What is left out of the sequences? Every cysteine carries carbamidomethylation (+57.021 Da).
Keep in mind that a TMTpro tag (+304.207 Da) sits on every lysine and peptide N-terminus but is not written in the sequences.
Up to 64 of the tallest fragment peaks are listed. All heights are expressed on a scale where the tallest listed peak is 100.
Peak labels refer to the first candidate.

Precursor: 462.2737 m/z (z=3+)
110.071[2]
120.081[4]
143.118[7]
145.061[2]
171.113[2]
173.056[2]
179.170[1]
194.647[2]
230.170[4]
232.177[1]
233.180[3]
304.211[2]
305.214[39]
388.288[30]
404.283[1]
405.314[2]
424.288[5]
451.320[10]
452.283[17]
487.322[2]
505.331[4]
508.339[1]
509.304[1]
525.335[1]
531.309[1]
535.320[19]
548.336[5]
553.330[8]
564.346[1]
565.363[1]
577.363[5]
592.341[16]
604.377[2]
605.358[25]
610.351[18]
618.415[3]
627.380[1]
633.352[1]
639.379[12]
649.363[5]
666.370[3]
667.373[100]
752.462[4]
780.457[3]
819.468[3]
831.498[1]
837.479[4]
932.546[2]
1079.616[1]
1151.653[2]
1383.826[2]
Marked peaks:
120.081 Imm-F
143.118 GI-CO internal
171.113 GI internal
305.214 whole tag
424.288 a1
451.320 y1
452.283 b1
525.335 a2
531.309 y2-NH3
535.320 b2-H2O
548.336 y2
553.330 b2
592.341 b3-H2O
605.358 y3
610.351 b3
639.379 a4
649.363 b4-H2O
667.373 b4
752.462 a5
780.457 b5
819.468 b6-H2O
837.479 b6
Likeliest peptide: FTGGIGN[Ammonia-loss]K (prob. 75%); or another sequence or form (prob. 25%)

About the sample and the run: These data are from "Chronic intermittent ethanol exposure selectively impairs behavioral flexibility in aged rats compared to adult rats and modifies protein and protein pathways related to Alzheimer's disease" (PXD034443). Sample from Rattus norvegicus. The sample: material: hippocampus; time: aged (70 weeks old at start); tmt mix: ethanol gavage and water gavage rats; fraction: 16. Enzymatic digestion was performed using trypsin. The instrument in this experiment was Q Exactive HF.